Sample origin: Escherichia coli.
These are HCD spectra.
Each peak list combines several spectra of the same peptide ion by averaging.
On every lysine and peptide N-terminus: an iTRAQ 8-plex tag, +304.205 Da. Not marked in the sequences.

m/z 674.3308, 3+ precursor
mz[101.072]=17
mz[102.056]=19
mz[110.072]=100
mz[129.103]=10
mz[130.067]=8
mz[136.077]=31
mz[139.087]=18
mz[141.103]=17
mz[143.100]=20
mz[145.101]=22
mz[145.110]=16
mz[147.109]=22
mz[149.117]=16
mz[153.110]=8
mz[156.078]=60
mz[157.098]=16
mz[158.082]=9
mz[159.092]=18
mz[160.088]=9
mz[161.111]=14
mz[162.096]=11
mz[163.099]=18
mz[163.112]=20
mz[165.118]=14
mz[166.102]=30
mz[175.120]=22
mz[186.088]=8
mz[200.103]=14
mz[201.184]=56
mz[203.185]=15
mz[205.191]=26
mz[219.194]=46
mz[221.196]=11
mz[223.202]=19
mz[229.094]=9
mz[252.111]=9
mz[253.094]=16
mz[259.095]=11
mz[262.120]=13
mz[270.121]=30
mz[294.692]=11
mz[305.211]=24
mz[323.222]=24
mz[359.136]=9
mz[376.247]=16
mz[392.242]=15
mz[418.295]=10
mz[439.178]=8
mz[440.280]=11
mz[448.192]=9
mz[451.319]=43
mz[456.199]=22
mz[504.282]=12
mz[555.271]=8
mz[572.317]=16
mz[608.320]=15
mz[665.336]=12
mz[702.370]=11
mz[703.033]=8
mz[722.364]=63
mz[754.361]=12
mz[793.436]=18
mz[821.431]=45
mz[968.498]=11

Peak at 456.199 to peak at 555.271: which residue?
The gap amounts to 99.072; the matching residue is valine (V) at residue mass 99.068.

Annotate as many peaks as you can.
y1 +H: 156.08
y2 +N: 270.12
y3 +W: 456.20
y4 +V: 555.27
y6 +AQ: 754.36
b1 +S: 392.24
b3 +SE: 608.32
b4 +G: 665.34
b5 +G: 722.36
b6 +V: 821.43
b7 +F: 968.50
y2-H2O: 252.11
y2-NH3: 253.09
y3-NH3: 439.18
a6: 793.44
imm. Q: 101.07
imm. E: 102.06
imm. H: 110.07
imm. W: 159.09
intact tag: 305.21

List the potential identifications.
- SSEGGVFNNAAQVWNH (99%)

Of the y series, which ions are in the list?
y1, y2, y3, y4 and y6.